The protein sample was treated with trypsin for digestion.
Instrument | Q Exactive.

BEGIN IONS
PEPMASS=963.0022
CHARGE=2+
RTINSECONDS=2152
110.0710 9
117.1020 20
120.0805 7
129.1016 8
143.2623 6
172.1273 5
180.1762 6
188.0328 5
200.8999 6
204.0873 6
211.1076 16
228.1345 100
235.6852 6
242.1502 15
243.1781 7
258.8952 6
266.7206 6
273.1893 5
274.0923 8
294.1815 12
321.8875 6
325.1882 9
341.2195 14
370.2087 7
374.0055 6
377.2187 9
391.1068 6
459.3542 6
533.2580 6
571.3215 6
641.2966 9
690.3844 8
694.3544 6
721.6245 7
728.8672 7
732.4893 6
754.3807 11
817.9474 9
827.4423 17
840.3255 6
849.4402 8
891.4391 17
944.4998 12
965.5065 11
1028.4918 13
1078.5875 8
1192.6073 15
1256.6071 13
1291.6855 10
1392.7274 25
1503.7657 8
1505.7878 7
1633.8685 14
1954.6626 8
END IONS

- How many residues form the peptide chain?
  It contains 16 residues.

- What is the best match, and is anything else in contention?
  {"VQIQTVDIHHLAEM[Oxidation]FK": 0.99}

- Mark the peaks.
  110.0710,immonium H
120.0805,immonium F
129.1016,y1-H2O
211.1076,b2-NH3
228.1345,b2
242.1502,int(QI)
294.1815,y2
341.2195,b3
370.2087,int(QIQ)
377.2187,y3-CH4SO
641.2966,y5
690.3844,y6-CH4SO
728.8672,y12^2
754.3807,y6
827.4423,y7-CH4SO
849.4402,y14^2
891.4391,y7
1028.4918,y8
1192.6073,y10-CH4SO
1256.6071,y10
1291.6855,y11-CH4SO
1392.7274,y12-CH4SO
1633.8685,y14-CH4SO

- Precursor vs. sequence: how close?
  By calculation the m/z is 963.0011, which means an error of +1.1 ppm.